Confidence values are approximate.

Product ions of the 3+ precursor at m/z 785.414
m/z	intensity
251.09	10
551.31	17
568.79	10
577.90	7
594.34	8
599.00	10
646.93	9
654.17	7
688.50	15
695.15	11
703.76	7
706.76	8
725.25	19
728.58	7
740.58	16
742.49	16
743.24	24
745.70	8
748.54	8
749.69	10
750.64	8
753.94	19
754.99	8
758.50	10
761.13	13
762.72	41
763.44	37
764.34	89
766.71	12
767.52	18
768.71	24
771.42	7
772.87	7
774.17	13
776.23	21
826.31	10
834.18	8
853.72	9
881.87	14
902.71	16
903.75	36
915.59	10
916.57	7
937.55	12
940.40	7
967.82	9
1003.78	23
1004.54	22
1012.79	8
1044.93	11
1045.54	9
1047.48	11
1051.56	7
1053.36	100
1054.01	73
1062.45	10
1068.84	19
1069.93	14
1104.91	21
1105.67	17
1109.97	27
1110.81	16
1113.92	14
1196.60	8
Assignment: KANSELHSVGLGVM[Oxidation]NLHGYLAK
Probability: 90%
Alternative assignments: none close
Elemental formula: C103H168N30O31S; Intensity explained: 18%; Observed mass: 2353.220 Da
Fragment matches: 763.44 -> b7-17; 1104.91 -> b21(2+) or y21-18(2+); 551.31 -> y5; 902.71 -> b17(2+); 688.50 -> y6; 1113.92 -> y21(2+); 695.15 -> y13(2+); 568.79 -> b11(2+); 915.59 -> y8; 1062.45 -> y9; 1045.54 -> y9-17; 646.93 -> b13(2+); 834.18 -> b16(2+); 916.57 -> y8+i

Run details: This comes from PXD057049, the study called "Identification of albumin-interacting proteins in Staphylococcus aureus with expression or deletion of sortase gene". The sample was obtained from Staphylococcus aureus. Cleaved with trypsin. MS/MS on LTQ Orbitrap Elite, fragmentation by CID. Fragment tolerance: 0.5 m/z.